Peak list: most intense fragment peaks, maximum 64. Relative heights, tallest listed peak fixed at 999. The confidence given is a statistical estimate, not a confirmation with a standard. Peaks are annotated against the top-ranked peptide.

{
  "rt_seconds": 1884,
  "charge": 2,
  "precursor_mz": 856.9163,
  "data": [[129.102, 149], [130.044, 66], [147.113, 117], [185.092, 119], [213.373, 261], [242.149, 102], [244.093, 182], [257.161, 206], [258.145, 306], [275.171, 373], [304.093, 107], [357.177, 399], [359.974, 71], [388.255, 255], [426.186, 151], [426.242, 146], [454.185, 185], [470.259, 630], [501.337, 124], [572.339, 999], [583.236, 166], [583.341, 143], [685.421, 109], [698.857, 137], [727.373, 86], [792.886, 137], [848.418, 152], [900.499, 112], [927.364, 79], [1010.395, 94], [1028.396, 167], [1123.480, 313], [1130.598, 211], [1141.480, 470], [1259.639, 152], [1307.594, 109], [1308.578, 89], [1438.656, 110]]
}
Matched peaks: y5 (572.339), b11 (1141.480), y2 (275.171), b11-H2O (1123.480), y2-NH3 (258.145), y3 (388.255), y10 (1130.598), y2-H2O (257.161), b5 (454.185), internal-EN (244.093), b10 (1028.396), b6 (583.236), parent-NH3++ (848.418), y11 (1259.639), y1-H2O (129.102), y12++ (698.857), y14++ (792.886), internal-PS (185.092), y1 (147.113), y8 (900.499), b14 (1438.656), y6 (685.421), internal-IQ (242.149), b10-H2O (1010.395), y13++ (727.373), b9 (927.364)
Candidate peptides:
  GAMGHETENTLPSIQK, very high
PTMs: none
Chemical formula: C71H117N21O26S
Error: -1.1 ppm
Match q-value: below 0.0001

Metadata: Sampled organism(s): Maribacter sp. MAR_2009_72. Sample details: strain: MAR_2009_72 (DSM 29384); material: cells; medium: HaHa_100V with 0.3 g/L casamino acids; treatment: galactose; dose: 2 g/L; time: harvest at OD600 0.25. Proteins were proteolysed with trypsin. Measured on Q Exactive HF (HCD).